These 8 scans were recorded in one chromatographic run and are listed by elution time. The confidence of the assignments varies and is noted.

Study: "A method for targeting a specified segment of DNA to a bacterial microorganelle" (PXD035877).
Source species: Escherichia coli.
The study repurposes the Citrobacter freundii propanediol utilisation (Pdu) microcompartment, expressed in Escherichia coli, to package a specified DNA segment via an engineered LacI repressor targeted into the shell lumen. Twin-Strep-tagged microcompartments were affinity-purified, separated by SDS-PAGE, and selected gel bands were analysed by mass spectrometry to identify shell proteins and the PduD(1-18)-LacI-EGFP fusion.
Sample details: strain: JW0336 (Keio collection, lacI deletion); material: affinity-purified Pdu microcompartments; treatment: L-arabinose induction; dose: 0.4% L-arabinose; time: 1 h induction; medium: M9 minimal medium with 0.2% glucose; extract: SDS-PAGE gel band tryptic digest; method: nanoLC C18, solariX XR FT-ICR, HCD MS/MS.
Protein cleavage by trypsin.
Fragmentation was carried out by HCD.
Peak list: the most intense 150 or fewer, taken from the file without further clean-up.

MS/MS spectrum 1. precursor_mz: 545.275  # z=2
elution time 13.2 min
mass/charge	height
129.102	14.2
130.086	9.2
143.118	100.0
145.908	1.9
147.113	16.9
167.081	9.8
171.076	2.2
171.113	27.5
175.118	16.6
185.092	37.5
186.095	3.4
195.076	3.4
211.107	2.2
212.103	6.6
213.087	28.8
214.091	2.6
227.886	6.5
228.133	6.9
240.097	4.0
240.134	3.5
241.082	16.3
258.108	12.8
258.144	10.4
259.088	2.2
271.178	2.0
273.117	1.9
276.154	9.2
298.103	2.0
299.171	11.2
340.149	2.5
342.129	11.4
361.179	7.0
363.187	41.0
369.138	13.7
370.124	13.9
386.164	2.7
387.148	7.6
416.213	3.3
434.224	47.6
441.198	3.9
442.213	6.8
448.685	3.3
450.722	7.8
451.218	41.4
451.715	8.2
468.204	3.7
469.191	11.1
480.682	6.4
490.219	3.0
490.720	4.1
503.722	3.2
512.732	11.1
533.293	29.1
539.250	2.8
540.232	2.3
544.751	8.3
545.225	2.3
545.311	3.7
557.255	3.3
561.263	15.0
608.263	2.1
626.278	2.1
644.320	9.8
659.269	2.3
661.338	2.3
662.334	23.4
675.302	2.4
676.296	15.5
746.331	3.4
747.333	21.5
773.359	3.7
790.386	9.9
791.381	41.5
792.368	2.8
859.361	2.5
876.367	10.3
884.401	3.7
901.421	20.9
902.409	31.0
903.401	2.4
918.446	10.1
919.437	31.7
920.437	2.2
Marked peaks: 143.118 = a2 | 434.224 = y4 | 791.381 = y7 | 451.218 = y8-H2O++ | 363.187 = y3 | 919.437 = y8 | 902.409 = y8-NH3 | 533.293 = y5 | 171.113 = b2 | 662.334 = y6 | 901.421 = y8-H2O | 147.113 = y1 | 129.102 = y1-H2O | 369.138 = internal QEQ(deam)-H2O | 258.108 = internal QE | 299.171 = b3 | 258.144 = y2-H2O | 644.320 = y6-H2O | 276.154 = y2 | 130.086 = y1-NH3 | 387.148 = internal QEQ(deam) | 228.133 = internal VQ | 240.097 = internal QE-H2O | 557.255 = b5 | 416.213 = y4-H2O | 539.250 = b5-H2O | 540.232 = b5-NH3 | 920.437 = y8 isotope | 271.178 = a3
Leading candidate: AVQEQ(deam)VASEK (high, 99%)
Chemical formula: C45H76N12O19; Monoisotopic mass: 1088.5350 Da; Share of listed intensity explained: 60%; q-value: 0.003; Order not shown by the fragments: A1-V2

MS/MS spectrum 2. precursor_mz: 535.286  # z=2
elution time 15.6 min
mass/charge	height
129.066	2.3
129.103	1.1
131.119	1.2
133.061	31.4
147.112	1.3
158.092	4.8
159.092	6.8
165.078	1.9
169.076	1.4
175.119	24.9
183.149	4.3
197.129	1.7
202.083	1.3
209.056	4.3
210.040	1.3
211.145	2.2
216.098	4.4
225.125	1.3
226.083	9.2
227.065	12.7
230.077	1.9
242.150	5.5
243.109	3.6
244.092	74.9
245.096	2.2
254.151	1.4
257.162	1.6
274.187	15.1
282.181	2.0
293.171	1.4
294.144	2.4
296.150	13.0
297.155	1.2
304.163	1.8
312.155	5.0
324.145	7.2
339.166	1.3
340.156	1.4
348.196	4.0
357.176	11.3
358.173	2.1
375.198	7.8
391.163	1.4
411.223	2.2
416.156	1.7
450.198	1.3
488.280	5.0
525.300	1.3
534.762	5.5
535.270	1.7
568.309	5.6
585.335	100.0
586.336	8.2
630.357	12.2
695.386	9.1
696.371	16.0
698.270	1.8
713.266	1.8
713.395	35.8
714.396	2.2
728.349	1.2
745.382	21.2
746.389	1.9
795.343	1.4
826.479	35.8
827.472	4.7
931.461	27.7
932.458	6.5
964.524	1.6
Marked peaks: 585.335 = y5 | 244.092 = b2 | 713.395 = y6 | 826.479 = y7 | 175.119 = y1 | 696.371 = y6-NH3 | 227.065 = b2-NH3 | 357.176 = b3 | 226.083 = b2-H2O | 586.336 = y5 isotope | 375.198 = y3 | 568.309 = y5-NH3 | 242.150 = internal QI | 488.280 = y4 | 158.092 = y1-NH3 | 216.098 = a2 | 183.149 = internal PI-CO | 348.196 = y6-H2O++ | 714.396 = y6 isotope | 245.096 = b2 isotope | 411.223 = internal PIAE | 211.145 = internal PI | 358.173 = y3-NH3 | 282.181 = internal PIA | 304.163 = y2 | 293.171 = y5++ | 339.166 = b3-H2O
Leading candidate: N(deam)QIQPIAER (medium, 80%); alternatively NQ(deam)IQPIAER (very low, 15%)

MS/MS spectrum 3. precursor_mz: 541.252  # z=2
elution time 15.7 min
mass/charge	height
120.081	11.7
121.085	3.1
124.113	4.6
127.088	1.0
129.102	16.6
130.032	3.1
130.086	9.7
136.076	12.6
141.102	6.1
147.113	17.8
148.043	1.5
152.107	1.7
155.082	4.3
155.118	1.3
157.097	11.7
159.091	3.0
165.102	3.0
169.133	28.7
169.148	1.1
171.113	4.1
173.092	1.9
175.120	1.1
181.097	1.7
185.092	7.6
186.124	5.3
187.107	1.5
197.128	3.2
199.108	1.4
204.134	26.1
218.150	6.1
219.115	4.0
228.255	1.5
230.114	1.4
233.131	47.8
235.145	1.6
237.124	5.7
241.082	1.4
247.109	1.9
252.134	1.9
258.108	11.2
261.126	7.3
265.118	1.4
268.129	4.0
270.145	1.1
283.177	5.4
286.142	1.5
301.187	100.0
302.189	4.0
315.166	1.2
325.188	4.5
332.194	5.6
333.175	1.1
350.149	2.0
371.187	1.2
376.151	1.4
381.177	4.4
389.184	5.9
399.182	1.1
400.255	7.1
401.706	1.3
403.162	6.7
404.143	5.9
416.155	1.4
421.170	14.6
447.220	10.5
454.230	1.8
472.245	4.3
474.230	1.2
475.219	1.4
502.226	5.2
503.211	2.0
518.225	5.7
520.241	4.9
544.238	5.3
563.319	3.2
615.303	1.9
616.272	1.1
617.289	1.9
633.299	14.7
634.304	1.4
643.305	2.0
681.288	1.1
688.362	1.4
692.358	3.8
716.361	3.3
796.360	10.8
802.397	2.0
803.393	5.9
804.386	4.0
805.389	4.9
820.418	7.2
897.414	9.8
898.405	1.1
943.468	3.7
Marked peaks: 147.113 = y1 | 129.102 = y1-H2O | 633.299 = y5 | 136.076 = imm Y | 157.097 = a2 | 796.360 = y6 | 447.220 = y4 | 897.414 = y7 | 130.086 = y1-NH3 | 185.092 = b2 | 218.150 = y2 | 332.194 = y3 | 268.129 = b3-H2O | 159.091 = imm W | 286.142 = b3 | 634.304 = y5 isotope | 416.155 = internal WN(deam)N | 315.166 = y3-NH3 | 616.272 = y5-NH3
Leading candidate: SPTYWN(deam)NAK (fairly high, 85%); alternatively SPTYWNN(deam)AK (very low, 10%)
Chemical formula: C49H68N12O16; Monoisotopic mass: 1080.4876 Da; Share of listed intensity explained: 25%; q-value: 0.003; Order not shown by the fragments: S1-P2

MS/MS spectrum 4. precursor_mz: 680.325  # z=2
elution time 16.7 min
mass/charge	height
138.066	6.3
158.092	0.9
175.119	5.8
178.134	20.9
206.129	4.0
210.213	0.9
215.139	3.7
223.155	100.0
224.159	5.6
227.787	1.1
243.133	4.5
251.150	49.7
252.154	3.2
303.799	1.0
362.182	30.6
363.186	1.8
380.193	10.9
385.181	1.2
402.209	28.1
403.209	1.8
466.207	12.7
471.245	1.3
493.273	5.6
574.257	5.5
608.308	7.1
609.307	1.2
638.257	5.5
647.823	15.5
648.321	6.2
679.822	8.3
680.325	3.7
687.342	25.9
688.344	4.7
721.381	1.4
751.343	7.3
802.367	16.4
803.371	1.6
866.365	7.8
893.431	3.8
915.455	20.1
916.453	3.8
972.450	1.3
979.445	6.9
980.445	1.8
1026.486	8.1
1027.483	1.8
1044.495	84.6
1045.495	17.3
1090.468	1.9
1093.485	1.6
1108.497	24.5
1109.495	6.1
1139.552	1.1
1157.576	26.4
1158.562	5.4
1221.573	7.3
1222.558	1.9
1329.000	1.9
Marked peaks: 223.155 = a2 | 1044.495 = y10-CH4SO | 251.150 = b2 | 362.182 = b3-H2O | 402.209 = y4-CH4SO | 1157.576 = y11-CH4SO | 687.342 = y7-CH4SO | 1108.497 = y10 | 915.455 = y9-CH4SO | 1045.495 = y10-CH4SO isotope | 802.367 = y8-CH4SO | 647.823 = p-CH4SO++ | 466.207 = y4 | 380.193 = b3 | 679.822 = p++ | 866.365 = y8 | 751.343 = y7 | 1221.573 = y11 | 608.308 = b5 | 979.445 = y9 | 648.321 = p-CH4SO++ isotope | 1109.495 = y10 isotope | 175.119 = y1 | 493.273 = b4 | 224.159 = a2 isotope | 638.257 = y6 | 574.257 = y6-CH4SO | 688.344 = y7-CH4SO isotope | 243.133 = internal IE | 893.431 = b8 | 916.453 = y9-CH4SO isotope | 680.325 = p++ isotope | 215.139 = internal IE-CO | 252.154 = b2 isotope | 1090.468 = y10-H2O | 403.209 = y4-CH4SO isotope | 980.445 = y9 isotope | 363.186 = b3-H2O isotope | 803.371 = y8-CH4SO isotope | 721.381 = b6 | 471.245 = internal IEID | 609.307 = b5 isotope | 158.092 = y1-NH3
Leading candidate: HIEIDLGDSGM(ox)R via the M+1 peak (high, 99%)
Chemical formula: C55H91N17O21S; Monoisotopic mass: 1357.6296 Da; Share of listed intensity explained: 91%; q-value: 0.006; Order not shown by the fragments: G7-D8, S9-M11

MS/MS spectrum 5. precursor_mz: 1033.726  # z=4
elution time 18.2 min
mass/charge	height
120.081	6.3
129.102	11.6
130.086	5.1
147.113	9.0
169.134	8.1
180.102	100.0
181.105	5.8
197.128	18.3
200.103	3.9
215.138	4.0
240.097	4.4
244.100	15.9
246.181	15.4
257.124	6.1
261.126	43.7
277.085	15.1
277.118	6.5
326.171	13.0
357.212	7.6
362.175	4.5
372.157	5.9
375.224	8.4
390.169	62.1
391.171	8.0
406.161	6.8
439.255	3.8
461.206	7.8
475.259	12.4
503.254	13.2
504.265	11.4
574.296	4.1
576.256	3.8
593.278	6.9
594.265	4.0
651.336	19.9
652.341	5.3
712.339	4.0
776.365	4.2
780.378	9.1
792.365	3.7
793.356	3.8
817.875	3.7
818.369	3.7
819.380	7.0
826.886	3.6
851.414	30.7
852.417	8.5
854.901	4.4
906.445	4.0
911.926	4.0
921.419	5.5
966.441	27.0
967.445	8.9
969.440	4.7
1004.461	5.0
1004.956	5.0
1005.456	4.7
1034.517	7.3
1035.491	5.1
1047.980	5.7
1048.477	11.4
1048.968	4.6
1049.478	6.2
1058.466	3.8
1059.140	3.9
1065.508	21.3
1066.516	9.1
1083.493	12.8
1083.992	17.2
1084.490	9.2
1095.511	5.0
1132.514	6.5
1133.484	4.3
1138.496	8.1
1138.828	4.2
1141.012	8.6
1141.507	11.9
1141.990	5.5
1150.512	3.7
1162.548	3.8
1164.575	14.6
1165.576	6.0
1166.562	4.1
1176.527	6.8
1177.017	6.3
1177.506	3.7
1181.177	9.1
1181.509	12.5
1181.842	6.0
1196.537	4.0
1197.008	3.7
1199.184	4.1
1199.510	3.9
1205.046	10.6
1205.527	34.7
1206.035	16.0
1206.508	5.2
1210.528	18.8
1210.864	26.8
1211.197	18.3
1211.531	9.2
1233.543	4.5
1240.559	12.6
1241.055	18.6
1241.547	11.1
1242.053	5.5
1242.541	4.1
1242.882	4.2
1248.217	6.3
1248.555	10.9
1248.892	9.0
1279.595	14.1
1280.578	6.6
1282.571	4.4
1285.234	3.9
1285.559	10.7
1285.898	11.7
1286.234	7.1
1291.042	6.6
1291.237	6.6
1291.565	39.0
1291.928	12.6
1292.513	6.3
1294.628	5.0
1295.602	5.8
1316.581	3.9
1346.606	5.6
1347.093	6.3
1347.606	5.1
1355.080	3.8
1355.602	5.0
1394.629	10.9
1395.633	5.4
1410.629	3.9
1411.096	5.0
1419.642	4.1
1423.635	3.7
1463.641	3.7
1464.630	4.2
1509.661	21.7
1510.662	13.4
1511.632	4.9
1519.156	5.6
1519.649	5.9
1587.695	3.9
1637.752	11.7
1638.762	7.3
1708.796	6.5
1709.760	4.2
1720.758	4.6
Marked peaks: 390.169 = b3 | 261.126 = b2 | 851.414 = y7 | 966.441 = y8 | 1509.661 = y13 | 1065.508 = y9 | 651.336 = y5 | 1241.055 = y24++ isotope | 197.128 = b2-CH4SO | 1083.992 = y20++ isotope | 246.181 = y2 | 277.085 = internal M(ox)E | 1164.575 = y10 | 1279.595 = y11 | 1510.662 = y13 isotope | 503.254 = b4 | 326.171 = y5++ | 1083.493 = y20++ | 1240.559 = y24++ | 475.259 = a4 | 1141.507 = y21++ isotope | 1637.752 = y14 | 129.102 = y1-H2O | 504.265 = y4 | 1048.477 = y9-NH3 | 1241.547 = y24++ 2nd isotope | 1394.629 = y12 | 1205.046 = y23++ | 1084.490 = y20++ 2nd isotope | 780.378 = y6 | 1066.516 = y9 isotope | 147.113 = y1 | 967.445 = y8 isotope | 1141.012 = y21++ | 852.417 = y7 isotope | 375.224 = y3 | 391.171 = b3 isotope | 461.206 = internal M(ox)EIA | 357.212 = y3-H2O | 1638.762 = y14 isotope | 819.380 = y14++ | 1176.527 = y22++ | 406.161 = internal EFE | 1291.237 = y36+++ | 277.118 = internal EF | 1708.796 = y15 | 120.081 = imm F | 1049.478 = y9-NH3 isotope | 257.124 = internal QQ | 1165.576 = y10 isotope | 372.157 = b3-H2O | 1047.980 = y19++ | 1346.606 = y26-H2O++ | 1242.053 = y24++ 3rd isotope | 1395.633 = y12 isotope | 652.341 = y5 isotope | 130.086 = y1-NH3 | 1095.511 = b9 | 1004.461 = y18++ | 1004.956 = y18++ isotope | 1294.628 = b11 | 1355.602 = y26++ | 1005.456 = y37++++ | 362.175 = a3 | 1282.571 = y25-NH3++ | 854.901 = y15++ | 776.365 = b13++ | 574.296 = b5 | 1166.562 = b10 | 1419.642 = y27++ | 911.926 = y16++ | 1196.537 = y23-NH3++ | 1587.695 = y30++ | 1410.629 = y27-H2O++ | 200.103 = internal AQ | 439.255 = b4-CH4SO | 817.875 = b14-H2O++ | 826.886 = b14++
Leading candidate: LM(ox)EIAQQQHAQQQ(deam)TAGADASANNAKDDDVVDAEFEEVK (low, 45%); alternatively LM(ox)EIAQQQHAQQ(deam)QTAGADASANNAKDDDVVDAEFEEVK (very low, 25%); alternatively LM(ox)EIAQQQHAQ(deam)QQTAGADASANNAKDDDVVDAEFEEVK (very low, 20%)

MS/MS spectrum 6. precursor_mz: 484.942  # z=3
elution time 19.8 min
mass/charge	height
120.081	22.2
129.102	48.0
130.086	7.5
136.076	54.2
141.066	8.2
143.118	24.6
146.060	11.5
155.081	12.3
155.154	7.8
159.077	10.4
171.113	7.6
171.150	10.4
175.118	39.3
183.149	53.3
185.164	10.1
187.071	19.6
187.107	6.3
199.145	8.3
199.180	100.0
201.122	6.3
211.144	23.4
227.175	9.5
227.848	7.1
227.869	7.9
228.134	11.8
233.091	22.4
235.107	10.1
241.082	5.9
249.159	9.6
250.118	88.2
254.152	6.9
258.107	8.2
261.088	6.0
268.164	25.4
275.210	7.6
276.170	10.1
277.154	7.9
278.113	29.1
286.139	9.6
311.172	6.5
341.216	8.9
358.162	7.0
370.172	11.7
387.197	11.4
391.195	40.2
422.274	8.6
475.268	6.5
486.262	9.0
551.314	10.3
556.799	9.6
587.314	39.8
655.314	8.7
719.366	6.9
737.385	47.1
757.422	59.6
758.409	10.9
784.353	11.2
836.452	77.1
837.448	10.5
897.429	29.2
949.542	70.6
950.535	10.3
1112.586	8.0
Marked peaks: 199.180 = a2 | 836.452 = y6 | 949.542 = y7 | 136.076 = imm Y | 129.102 = y1-H2O | 737.385 = y5 | 391.195 = internal INY | 120.081 = imm F | 551.314 = y4 | 556.799 = y8++ | 227.175 = b2 | 341.216 = b3 | 422.274 = y3 | 1112.586 = y8 | 275.210 = y2 | 130.086 = y1-NH3 | 719.366 = y5-H2O | 475.268 = y7++
Leading candidate: LINYLVE(cam)EFKK (medium, 70%); alternatively LINYLVEE(cam)FKK (very low, 5%)

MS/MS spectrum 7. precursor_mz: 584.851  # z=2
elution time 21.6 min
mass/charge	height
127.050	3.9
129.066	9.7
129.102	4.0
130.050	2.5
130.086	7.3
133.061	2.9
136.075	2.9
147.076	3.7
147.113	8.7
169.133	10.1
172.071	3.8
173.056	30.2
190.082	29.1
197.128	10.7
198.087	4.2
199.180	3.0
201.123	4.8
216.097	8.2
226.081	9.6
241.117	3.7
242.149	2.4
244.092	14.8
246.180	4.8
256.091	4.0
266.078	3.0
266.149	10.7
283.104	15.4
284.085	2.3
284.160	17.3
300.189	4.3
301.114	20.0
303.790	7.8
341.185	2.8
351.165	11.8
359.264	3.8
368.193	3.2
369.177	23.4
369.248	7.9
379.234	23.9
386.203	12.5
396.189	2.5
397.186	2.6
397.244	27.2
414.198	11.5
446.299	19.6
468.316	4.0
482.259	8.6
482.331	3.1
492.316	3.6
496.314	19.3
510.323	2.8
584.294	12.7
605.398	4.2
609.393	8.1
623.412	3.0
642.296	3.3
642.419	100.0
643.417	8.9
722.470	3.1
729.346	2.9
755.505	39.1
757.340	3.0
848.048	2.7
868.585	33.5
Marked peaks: 642.419 = y6 | 755.505 = y7 | 868.585 = y8 | 173.056 = b2 | 397.244 = internal LPVS | 301.114 = b3 | 446.299 = y4 | 496.314 = internal PVSLV | 284.160 = internal PVS | 283.104 = b3-H2O | 244.092 = internal N(deam)Q | 386.203 = a4 | 414.198 = b4 | 197.128 = internal PV | 266.149 = internal PVS-H2O | 169.133 = internal PV-CO | 643.417 = y6 isotope | 147.113 = y1 | 216.097 = internal N(deam)Q-CO | 369.248 = y7-H2O++ | 130.086 = y1-NH3 | 201.123 = internal SL | 246.180 = y2 | 300.189 = internal VSL | 129.102 = y1-H2O | 359.264 = y3 | 396.189 = b4-H2O | 242.149 = internal QL | 284.085 = b3-NH3
Leading candidate: GN(deam)QLLPVSLVK (fairly high, 95%)
Chemical formula: C53H93N13O16; Monoisotopic mass: 1167.6863 Da; Share of listed intensity explained: 67%; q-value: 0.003; Order not shown by the fragments: G1-N2, P6-V7

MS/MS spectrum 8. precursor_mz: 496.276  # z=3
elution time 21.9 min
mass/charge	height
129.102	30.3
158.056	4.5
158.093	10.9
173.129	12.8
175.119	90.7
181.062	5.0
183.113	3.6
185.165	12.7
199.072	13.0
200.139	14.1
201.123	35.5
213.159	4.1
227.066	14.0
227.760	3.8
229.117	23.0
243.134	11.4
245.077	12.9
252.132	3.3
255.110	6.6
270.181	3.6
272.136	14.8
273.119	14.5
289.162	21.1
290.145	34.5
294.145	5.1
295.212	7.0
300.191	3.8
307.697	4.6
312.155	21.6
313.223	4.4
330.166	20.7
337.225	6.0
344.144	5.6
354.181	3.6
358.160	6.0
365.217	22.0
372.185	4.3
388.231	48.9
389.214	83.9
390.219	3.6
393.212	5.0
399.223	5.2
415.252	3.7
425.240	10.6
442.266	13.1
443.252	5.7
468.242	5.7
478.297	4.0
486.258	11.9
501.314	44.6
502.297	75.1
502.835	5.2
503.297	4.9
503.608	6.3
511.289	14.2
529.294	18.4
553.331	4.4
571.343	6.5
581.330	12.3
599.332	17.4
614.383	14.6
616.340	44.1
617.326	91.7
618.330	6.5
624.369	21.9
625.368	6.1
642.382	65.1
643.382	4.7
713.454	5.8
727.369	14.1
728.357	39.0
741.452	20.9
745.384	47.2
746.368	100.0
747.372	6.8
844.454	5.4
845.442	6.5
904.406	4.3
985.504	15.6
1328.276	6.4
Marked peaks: 746.368 = y6 | 617.326 = y5 | 175.119 = y1 | 389.214 = y3 | 502.297 = y4 | 642.382 = b6 | 728.357 = y6-H2O | 201.123 = internal SL | 290.145 = y2 | 229.117 = internal VE | 624.369 = b6-H2O | 312.155 = internal LES-H2O | 741.452 = b7 | 330.166 = internal LES | 529.294 = b5 | 272.136 = y2-H2O | 614.383 = a6 | 273.119 = y2-NH3 | 511.289 = b5-H2O | 200.139 = b2 | 227.066 = internal ED-H2O | 442.266 = b4 | 245.077 = internal ED | 173.129 = internal SL-CO | 185.165 = internal LV-CO | 243.134 = internal LE | 158.093 = y1-NH3 | 425.240 = b4-NH3 | 295.212 = b3-H2O | 747.372 = y6 isotope | 845.442 = y7 | 618.330 = y5 isotope | 625.368 = b6-H2O isotope | 358.160 = internal EDL | 713.454 = a7 | 443.252 = internal LESL | 344.144 = internal VED | 503.297 = y4 isotope | 643.382 = b6 isotope | 313.223 = b3 | 372.185 = y3-NH3 | 213.159 = internal LV | 300.191 = internal SLV | 390.219 = y3 isotope | 183.113 = b2-NH3
Leading candidate: AKLESLVEDLVN(deam)R (fairly high, 95%)
Chemical formula: C64H111N17O23; Monoisotopic mass: 1485.8039 Da; Share of listed intensity explained: 69%; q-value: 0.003; Order not shown by the fragments: A1-K2